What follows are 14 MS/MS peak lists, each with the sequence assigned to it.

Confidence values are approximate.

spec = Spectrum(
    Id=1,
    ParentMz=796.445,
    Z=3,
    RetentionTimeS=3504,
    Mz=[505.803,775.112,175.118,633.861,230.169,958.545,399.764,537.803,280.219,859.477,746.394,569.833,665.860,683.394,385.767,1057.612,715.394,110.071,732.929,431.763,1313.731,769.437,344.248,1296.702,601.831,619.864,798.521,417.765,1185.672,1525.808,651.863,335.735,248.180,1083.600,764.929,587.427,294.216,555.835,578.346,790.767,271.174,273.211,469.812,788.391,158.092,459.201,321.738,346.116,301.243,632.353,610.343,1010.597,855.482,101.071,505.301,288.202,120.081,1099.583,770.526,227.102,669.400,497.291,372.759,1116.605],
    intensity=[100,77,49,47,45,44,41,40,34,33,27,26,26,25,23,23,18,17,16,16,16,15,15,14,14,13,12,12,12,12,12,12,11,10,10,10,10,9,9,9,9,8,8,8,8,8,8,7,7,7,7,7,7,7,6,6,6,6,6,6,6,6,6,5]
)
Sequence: (+229.16)-K(+229.16)M(+15.99)QPDQQVVINC(+57.02)AIIR
Confidence in the match: 99%
Next best: -
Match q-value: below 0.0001
Peak labels:
ion	m/z
immonium Q	101.071
y1-NH3	158.092
y1	175.118
whole tag	230.169
y2-NH3	271.174
y2	288.202
b1++	294.216
int. NC(+57.02)A	346.116
b3++	431.763
int. INC(+57.02)A	459.201
b5++	537.803
b1	587.427
b6++	601.831
y5	632.353
b7++	665.860
b8++	715.394
y6	746.394
b9++	764.929
p-CH4SO+++	775.112
p-NH3+++	790.767
b3-CH4SO	798.521
y7	859.477
y8	958.545
b5-CH4SO	1010.597
y9	1057.612
y10	1185.672
y11-NH3	1296.702
y11	1313.731
y13	1525.808

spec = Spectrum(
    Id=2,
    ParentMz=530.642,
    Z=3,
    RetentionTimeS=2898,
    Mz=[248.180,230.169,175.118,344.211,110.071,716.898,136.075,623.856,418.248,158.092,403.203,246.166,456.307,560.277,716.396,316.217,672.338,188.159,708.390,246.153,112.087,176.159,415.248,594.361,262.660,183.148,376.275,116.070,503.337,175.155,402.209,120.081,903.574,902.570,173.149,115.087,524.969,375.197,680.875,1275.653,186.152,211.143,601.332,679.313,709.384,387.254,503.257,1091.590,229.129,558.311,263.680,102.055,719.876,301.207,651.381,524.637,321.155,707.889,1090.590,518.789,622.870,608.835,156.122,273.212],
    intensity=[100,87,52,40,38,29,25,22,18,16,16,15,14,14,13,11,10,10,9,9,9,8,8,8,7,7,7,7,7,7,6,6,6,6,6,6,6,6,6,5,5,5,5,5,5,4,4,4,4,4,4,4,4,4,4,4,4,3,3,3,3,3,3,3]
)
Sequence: (+229.16)-NPIK(+229.16)FEGGNR
Confidence in the match: 99%
Next best: -
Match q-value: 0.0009
Peak labels:
ion	m/z
immonium E	102.055
immonium R-NH3	112.087
immonium F	120.081
y1-NH3	158.092
y1	175.118
whole tag	230.169
a1	316.217
b1	344.211
y4	403.203
b4++	456.307
y7++	518.789
p-H2O+++	524.637
p-NH3+++	524.969
b6++	594.361
b7++	622.870
y9++	623.856
b8++	651.381
y6	679.313

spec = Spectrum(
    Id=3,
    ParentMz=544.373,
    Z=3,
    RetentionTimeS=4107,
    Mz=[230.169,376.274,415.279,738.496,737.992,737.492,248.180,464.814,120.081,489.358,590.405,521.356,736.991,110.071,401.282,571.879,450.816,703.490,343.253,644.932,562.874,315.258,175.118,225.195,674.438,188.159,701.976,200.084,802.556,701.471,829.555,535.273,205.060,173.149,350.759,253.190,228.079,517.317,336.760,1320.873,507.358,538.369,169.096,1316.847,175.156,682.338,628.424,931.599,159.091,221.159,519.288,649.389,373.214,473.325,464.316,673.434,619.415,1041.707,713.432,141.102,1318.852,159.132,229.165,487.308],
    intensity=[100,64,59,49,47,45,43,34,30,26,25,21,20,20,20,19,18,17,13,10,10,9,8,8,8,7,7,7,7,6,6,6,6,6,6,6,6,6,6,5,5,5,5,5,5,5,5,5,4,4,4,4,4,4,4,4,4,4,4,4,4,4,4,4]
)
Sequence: (+229.16)-LK(+229.16)EVLTIK(+229.16)
Confidence in the match: 99%
Next best: -
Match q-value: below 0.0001
Peak labels:
ion	m/z
whole tag	230.169
a1	315.258
b1	343.253
b2++	350.759
y1	376.274
b3++	415.279
b4++	464.814
y2	489.358
b5++	521.356
p-H2O+++	538.369
b6-H2O++	562.874
b6++	571.879
y3	590.405
b7-H2O++	619.415
b7++	628.424
y7++	644.932
y4	703.490
y5	802.556
b3	829.555
y6	931.599
b5	1041.707

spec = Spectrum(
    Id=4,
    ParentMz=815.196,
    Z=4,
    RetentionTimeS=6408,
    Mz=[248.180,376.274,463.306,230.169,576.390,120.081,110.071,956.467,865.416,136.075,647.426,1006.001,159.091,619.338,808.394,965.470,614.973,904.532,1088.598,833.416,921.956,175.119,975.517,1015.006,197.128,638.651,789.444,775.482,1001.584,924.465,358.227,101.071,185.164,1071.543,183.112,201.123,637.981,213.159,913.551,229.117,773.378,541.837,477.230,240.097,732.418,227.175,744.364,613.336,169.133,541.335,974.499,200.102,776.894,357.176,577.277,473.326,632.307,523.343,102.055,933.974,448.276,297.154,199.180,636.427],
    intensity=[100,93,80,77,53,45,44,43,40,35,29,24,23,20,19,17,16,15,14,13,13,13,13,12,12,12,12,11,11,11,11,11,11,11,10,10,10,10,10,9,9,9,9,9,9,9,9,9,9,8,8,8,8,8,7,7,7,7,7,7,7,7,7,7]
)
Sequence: (+229.16)-AGNFIGWLHM(+15.99)DGANLSVLLVEQALSK(+229.16)
Confidence in the match: 99%
Next best: -
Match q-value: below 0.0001
Peak labels:
ion	m/z
immonium Q	101.071
immonium E	102.055
immonium H	110.071
immonium F	120.081
immonium W	159.091
int. LS-H2O	183.112
int. VL-CO	185.164
int. LL-CO	199.180
int. QA	200.102
int. LS	201.123
int. VL	213.159
int. LL	227.175
int. VE	229.117
whole tag	230.169
int. VEQ	357.176
b2	358.227
y1	376.274
y2	463.306
y3	576.390
b9++	613.336
b4	619.338
y4	647.426
b5	732.418
b11++	744.364
y5	775.482
b6	789.444
b13++	808.394
b14++	865.416
y6	904.532
b15++	921.956
b16-H2O++	956.467
b16++	965.470
b7	975.517
b17-H2O++	1006.001
b17++	1015.006
b18++	1071.543
b8	1088.598

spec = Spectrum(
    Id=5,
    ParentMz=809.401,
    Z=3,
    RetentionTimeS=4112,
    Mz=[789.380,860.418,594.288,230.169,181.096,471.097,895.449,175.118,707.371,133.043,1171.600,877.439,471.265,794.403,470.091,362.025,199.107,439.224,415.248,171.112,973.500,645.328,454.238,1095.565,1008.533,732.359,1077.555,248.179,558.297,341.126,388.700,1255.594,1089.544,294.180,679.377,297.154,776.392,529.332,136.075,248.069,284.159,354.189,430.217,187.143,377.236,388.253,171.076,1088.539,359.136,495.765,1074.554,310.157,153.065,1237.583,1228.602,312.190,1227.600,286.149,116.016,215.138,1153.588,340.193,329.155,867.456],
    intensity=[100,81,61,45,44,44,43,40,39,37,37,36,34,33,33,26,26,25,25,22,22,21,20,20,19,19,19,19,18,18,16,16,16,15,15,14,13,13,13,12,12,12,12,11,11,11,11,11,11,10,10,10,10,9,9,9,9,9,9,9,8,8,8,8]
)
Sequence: (+229.16)-FGC(+57.02)ISTLSC(+57.02)PTLAGSSSPAQR
Confidence in the match: 99%
Next best: -
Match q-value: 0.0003
Peak labels:
ion	m/z
immonium C(cam)	133.043
int. PT-CO	171.112
y1	175.118
int. PT-H2O	181.096
int. TL-CO	187.143
int. PT	199.107
int. TL	215.138
whole tag	230.169
int. SC(+57.02)	248.069
y2-NH3	286.149
int. PTL-H2O	294.180
int. PAQ	297.154
int. PTL	312.190
int. C(+57.02)PT-H2O	341.126
int. C(+57.02)PT	359.136
b1	377.236
y4-NH3	454.238
y4	471.265
y5	558.297
b3	594.288
y6	645.328
a4	679.377
b4	707.371
y7	732.359
b5-H2O	776.392
y8	789.380
b5	794.403
y9	860.418
a6	867.456
b6-H2O	877.439
b6	895.449
y10	973.500
b7	1008.533
y11	1074.554
b8-H2O	1077.555
b8	1095.565
y12-H2O	1153.588
y12	1171.600
a9	1227.600
a9 M+1	1228.602
b9-H2O	1237.583
b9	1255.594

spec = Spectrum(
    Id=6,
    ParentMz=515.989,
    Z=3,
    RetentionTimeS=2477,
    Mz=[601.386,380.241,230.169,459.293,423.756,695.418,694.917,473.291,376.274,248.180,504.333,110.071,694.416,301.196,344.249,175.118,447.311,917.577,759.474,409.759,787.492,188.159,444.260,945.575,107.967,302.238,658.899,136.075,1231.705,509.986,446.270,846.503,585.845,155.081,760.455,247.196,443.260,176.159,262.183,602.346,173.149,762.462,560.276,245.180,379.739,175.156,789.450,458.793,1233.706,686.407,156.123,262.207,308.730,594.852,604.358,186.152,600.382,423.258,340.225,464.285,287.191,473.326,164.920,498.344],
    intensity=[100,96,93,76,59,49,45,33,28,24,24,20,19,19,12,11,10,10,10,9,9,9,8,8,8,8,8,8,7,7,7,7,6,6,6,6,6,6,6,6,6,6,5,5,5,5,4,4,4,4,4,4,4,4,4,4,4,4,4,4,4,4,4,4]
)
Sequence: (+229.16)-GK(+229.16)DSVPGAK(+229.16)
Confidence in the match: 99%
Next best: -
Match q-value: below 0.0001
Peak labels:
ion	m/z
int. PG	155.081
whole tag	230.169
b1	287.191
y4++	301.196
y1	376.274
b3++	380.241
b4++	423.756
y2	447.311
b5-H2O++	464.285
b5++	473.291
y3	504.333
p-H2O+++	509.986
b8++	585.845
y4	601.386
b3	759.474
y6	787.492
b4	846.503
a5	917.577
b5	945.575

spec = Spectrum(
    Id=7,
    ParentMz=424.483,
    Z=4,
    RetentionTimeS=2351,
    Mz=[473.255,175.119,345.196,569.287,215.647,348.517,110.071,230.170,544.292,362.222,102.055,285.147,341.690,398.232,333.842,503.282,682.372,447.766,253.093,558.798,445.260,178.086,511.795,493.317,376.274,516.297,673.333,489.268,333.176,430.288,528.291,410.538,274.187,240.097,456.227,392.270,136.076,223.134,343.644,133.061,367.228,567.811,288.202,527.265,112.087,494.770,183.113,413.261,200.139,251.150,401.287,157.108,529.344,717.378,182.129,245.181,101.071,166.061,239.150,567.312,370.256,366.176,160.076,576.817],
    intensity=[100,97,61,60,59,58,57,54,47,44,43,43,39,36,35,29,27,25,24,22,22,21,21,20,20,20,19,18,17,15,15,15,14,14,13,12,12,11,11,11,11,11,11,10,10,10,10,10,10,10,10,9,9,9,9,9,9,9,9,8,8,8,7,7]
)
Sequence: (+229.16)-DQAEQVLHDVRR
Confidence in the match: 99%
Next best: -
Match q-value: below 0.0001
Peak labels:
ion	m/z
immonium Q	101.071
immonium E	102.055
immonium H	110.071
immonium R-NH3	112.087
y1-H2O	157.108
y1	175.119
y3++	215.647
whole tag	230.170
int. LH	251.150
int. HD	253.093
y5-NH3++	333.176
y5++	341.690
b1	345.196
int. LHD	366.176
y6++	398.232
y3-NH3	413.261
y3	430.288
a2	445.260
y7++	447.766
b2-NH3	456.227
b2	473.255
y8-NH3++	503.282
y8++	511.795
a3	516.297
b3-NH3	527.265
y4-NH3	528.291
b3	544.292
y9-H2O++	567.312
y9-H2O++ M+1	567.811
b4	673.333
y5	682.372

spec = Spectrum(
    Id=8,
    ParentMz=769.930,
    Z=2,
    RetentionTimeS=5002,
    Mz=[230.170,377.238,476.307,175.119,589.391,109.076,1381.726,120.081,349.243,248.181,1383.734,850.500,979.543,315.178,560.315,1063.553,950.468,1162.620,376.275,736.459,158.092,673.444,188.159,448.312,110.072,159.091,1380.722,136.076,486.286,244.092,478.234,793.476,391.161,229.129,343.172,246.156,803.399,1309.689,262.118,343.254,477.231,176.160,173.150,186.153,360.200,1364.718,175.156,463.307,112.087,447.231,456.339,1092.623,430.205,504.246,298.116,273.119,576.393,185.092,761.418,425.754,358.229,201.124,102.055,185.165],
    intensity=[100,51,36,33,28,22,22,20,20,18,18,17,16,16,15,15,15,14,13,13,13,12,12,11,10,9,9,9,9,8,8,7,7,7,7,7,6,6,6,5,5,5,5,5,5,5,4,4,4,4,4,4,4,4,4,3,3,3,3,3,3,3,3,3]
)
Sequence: (+229.16)-FVIFNELSNAR
Confidence in the match: 99%
Next best: -
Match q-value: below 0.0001
Peak labels:
ion	m/z
immonium E	102.055
immonium R-NH3	112.087
immonium F	120.081
y1-NH3	158.092
y1	175.119
int. LS	201.124
y2-NH3	229.129
whole tag	230.170
int. NE	244.092
y2	246.156
int. FN	262.118
int. SNA	273.119
y3-NH3	343.172
a1	349.243
y3	360.200
b1	377.238
int. FNE	391.161
y4-NH3	430.205
y4	447.231
a2	448.312
b2	476.307
int. IFNE	504.246
y5	560.315
b3	589.391
b4	736.459
p-NH3++	761.418
y7	803.399
b5	850.500
y8	950.468
b6	979.543
y9	1063.553
b7	1092.623
y10	1162.620

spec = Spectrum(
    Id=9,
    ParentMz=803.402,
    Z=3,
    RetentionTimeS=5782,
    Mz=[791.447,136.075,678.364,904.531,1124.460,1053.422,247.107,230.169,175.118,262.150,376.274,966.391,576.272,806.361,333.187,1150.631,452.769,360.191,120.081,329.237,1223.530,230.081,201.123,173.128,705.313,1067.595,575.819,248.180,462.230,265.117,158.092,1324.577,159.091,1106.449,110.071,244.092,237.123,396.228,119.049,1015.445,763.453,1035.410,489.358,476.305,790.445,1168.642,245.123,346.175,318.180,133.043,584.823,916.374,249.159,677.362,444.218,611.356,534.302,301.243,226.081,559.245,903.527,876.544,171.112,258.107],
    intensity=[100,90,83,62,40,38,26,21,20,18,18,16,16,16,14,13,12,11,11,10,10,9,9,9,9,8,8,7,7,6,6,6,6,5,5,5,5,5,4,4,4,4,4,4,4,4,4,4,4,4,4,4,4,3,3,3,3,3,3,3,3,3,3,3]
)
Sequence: (+229.16)-VFSDIIYMVASFTENEASR
Confidence in the match: 99%
Next best: -
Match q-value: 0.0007
Peak labels:
ion	m/z
immonium F	120.081
immonium Y	136.075
y1-NH3	158.092
int. VA	171.112
y1	175.118
int. EN-H2O	226.081
whole tag	230.169
int. EN	244.092
y2-NH3	245.123
y2	262.150
a1	301.243
b1	329.237
y3	333.187
y4-H2O	444.218
y4	462.230
b2	476.305
y5-NH3	559.245
y5	576.272
b4	678.364
y6	705.313
a5	763.453
b5	791.447
y7	806.361
b6	904.531
b7	1067.595
y12-NH3	1324.577

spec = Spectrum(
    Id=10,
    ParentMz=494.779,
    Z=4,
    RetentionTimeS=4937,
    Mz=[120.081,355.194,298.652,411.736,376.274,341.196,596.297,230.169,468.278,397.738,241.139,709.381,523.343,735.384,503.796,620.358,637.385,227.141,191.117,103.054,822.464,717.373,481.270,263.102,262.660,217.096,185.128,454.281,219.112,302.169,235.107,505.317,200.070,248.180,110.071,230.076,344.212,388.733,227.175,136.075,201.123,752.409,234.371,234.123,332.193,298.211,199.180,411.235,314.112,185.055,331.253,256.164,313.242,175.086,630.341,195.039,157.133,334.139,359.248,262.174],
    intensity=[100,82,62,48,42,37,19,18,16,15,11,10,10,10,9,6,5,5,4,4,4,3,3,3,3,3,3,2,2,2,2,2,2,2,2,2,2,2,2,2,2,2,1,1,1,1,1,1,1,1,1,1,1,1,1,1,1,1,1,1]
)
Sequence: (+229.16)-GGHDIILAAFDNFK(+229.16)
Confidence in the match: 99%
Next best: -
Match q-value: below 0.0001
Peak labels:
ion	m/z
immonium H	110.071
immonium F	120.081
int. LA-CO	157.133
int. LA	185.128
int. AF-CO	191.117
int. II-CO	199.180
int. AF	219.112
int. II	227.175
int. DN	230.076
whole tag	230.169
int. FD-CO	235.107
b3++	241.139
int. LAA	256.164
y2++	262.174
int. FD	263.102
int. ILA	298.211
b4++	298.652
int. AFD	334.139
b2	344.212
b5++	355.194
y1-NH3	359.248
y1	376.274
b6++	411.736
b7++	468.278
b3	481.270
b8++	503.796
y2	523.343
b4	596.297
y3-NH3	620.358
y3	637.385
b5	709.381
y4-NH3	735.384
y4	752.409
b6	822.464

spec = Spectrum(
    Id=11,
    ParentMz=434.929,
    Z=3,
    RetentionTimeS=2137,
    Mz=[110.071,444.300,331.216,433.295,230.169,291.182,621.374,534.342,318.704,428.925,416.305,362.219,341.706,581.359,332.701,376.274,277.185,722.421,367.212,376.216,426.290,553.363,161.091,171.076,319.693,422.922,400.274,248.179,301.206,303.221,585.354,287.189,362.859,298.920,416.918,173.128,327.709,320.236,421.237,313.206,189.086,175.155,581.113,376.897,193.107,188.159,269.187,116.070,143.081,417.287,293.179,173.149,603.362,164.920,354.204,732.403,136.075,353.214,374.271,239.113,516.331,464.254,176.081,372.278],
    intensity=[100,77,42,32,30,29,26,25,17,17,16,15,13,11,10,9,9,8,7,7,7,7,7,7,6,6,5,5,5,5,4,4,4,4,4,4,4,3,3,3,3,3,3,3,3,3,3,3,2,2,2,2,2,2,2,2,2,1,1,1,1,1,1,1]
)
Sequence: (+229.16)-TIHTSTGK(+229.16)
Confidence in the match: 99%
Next best: -
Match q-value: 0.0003
Peak labels:
ion	m/z
immonium H	110.071
int. TS-CO	161.091
int. TS-H2O	171.076
int. TS	189.086
whole tag	230.169
int. HT	239.113
b3++	291.182
a1	303.221
b1	331.216
b4-H2O++	332.701
b4++	341.706
b5-H2O++	376.216
y1	376.274
a2	416.305
y6-H2O++	421.237
b2-H2O	426.290
p-H2O+++	428.925
y2	433.295
b2	444.300
b7++	464.254
y3-H2O	516.331
y3	534.342
a3	553.363
b3	581.359
y4-H2O	603.362
y4	621.374
y5	722.421

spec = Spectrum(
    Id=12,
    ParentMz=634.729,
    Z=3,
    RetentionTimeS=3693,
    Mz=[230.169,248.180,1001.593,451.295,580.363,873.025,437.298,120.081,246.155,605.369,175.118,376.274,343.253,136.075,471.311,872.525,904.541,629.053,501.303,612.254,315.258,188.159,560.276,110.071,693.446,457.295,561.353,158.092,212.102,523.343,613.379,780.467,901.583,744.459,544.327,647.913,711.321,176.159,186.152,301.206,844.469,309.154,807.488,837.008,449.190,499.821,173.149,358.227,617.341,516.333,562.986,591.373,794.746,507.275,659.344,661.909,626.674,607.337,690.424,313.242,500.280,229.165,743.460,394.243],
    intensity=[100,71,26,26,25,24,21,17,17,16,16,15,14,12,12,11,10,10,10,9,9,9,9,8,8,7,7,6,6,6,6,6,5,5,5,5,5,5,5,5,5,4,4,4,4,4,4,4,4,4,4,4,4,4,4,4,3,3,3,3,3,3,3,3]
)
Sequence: (+229.16)-LNSK(+229.16)PPNIGFK(+229.16)
Confidence in the match: 99%
Next best: -
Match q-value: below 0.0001
Peak labels:
ion	m/z
immonium F	120.081
whole tag	230.169
int. PPN	309.154
a1	315.258
b1	343.253
y1	376.274
b4++	451.295
b2	457.295
b5++	499.821
y7++	501.303
a3	516.333
y2	523.343
b3	544.327
y3	580.363
b7++	605.369
p-NH3+++	629.053
b8++	661.909
b9++	690.424
y4	693.446
y10++	780.467
y5	807.488
b4	901.583
y6	904.541
y7	1001.593

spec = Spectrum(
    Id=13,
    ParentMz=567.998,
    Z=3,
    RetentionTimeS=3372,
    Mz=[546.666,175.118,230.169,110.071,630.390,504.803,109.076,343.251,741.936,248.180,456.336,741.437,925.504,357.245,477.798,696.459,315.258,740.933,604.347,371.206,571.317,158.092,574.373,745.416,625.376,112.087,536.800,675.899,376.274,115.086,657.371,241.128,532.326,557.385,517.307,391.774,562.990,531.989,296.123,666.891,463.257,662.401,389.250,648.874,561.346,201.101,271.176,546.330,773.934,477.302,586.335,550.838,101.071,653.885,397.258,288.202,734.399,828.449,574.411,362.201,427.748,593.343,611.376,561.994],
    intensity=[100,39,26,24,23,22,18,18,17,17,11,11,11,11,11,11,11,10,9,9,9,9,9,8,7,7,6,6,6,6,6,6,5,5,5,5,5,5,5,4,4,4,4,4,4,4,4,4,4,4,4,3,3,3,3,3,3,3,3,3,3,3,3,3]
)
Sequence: (+229.16)-IITRPM(+15.99)DLQTLR
Confidence in the match: 99%
Next best: -
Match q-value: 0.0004
Peak labels:
ion	m/z
immonium Q	101.071
immonium R-NH3	112.087
y1-NH3	158.092
y1	175.118
whole tag	230.169
y2-NH3	271.176
y2	288.202
a1	315.258
b1	343.251
b4++	357.245
y3	389.250
b5-NH3++	397.258
b2	456.336
y4	517.307
b7++	536.800
p-CH4SO+++	546.666
b3	557.385
p-H2O+++	561.994
b8++	593.343
y5	630.390
b9++	657.371
b4-NH3	696.459
y6	745.416
y7-CH4SO	828.449
y8-CH4SO	925.504

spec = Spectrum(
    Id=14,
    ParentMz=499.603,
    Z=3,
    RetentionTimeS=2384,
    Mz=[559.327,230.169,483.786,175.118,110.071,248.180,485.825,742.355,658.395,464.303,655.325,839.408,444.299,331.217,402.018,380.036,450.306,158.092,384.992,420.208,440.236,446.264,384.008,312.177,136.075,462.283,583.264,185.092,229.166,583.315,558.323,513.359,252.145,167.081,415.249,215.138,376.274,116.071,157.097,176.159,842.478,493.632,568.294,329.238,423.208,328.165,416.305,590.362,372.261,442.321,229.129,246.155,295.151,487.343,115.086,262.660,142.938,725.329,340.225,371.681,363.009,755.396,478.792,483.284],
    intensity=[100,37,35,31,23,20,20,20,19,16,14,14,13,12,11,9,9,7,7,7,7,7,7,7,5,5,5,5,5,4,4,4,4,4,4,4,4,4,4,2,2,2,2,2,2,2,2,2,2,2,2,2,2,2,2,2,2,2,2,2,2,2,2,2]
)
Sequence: (+229.16)-TLDVPSSQQHR
Confidence in the match: 99%
Next best: -
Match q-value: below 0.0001
Peak labels:
ion	m/z
immonium H	110.071
int. PS-CO	157.097
y1-NH3	158.092
int. PS-H2O	167.081
y1	175.118
int. PS	185.092
whole tag	230.169
y2-NH3	295.151
y2	312.177
y5++	328.165
b1	331.217
y6++	371.681
a2	416.305
y7++	420.208
y3-NH3	423.208
y3	440.236
b2	444.299
b3	559.327
y4	568.294
y5	655.325
b4	658.395
y6-NH3	725.329
y6	742.355
y7	839.408
b6	842.478

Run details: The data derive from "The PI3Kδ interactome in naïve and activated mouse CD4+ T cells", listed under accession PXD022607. Sample species: Mus musculus. Recorded for this sample: material: CD4+ T cell blasts; extract: streptavidin affinity purification; mixed: p110δ-AviTag vs control pull-down, unstimulated vs TCR-stimulated. Proteolysis: trypsin. Mass spectrometer Q Exactive Plus, fragmentation HCD.